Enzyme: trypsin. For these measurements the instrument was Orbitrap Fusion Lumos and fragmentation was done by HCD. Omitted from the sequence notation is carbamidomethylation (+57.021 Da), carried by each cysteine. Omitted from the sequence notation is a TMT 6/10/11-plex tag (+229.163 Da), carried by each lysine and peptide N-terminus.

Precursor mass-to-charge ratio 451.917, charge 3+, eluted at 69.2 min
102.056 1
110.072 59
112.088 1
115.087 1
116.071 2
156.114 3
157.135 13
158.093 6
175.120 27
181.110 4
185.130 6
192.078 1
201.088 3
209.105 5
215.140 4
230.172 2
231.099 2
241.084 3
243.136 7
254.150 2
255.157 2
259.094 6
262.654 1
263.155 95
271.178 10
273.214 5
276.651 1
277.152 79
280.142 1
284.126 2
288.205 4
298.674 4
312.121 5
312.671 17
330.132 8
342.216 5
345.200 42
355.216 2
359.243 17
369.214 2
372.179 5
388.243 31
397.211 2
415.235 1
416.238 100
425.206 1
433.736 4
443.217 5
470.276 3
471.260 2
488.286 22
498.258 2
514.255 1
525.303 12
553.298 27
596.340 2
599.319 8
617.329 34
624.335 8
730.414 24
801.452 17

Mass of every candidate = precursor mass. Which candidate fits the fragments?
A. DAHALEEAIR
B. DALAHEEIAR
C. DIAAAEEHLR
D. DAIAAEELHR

Answer: A
Matched b and y ions by option: 16 for A, 9 for B, 3 for C and 3 for D.

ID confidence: secure, 99%
Fragment annotation: 102.056 -> imm. E; 110.072 -> imm. H; 112.088 -> imm. R-NH3; 157.135 -> internal AL-CO; 158.093 -> y1-NH3; 175.120 -> y1; 181.110 -> internal AH-CO; 185.130 -> internal AL; 201.088 -> internal EA; 209.105 -> internal AH; 215.140 -> internal LE-CO; 230.172 -> cleaved tag; 231.099 -> internal EE-CO; 241.084 -> internal EE-H2O; 243.136 -> internal LE; 259.094 -> internal EE; 271.178 -> y2-NH3; 277.152 -> b3++; 280.142 -> internal AHA; 288.205 -> y2; 312.121 -> internal EEA-H2O; 312.671 -> b4++; 330.132 -> internal EEA; 342.216 -> y3-NH3; 345.200 -> b1; 359.243 -> y3; 369.214 -> b5++; 372.179 -> internal LEE; 388.243 -> a2; 416.238 -> b2; 433.736 -> b6++; 443.217 -> internal ALEE; 470.276 -> y4-H2O; 471.260 -> y4-NH3; 488.286 -> y4; 498.258 -> b7++; 525.303 -> a3; 553.298 -> b3; 596.340 -> a4; 599.319 -> y5-H2O; 617.329 -> y5; 624.335 -> b4; 730.414 -> y6; 801.452 -> y7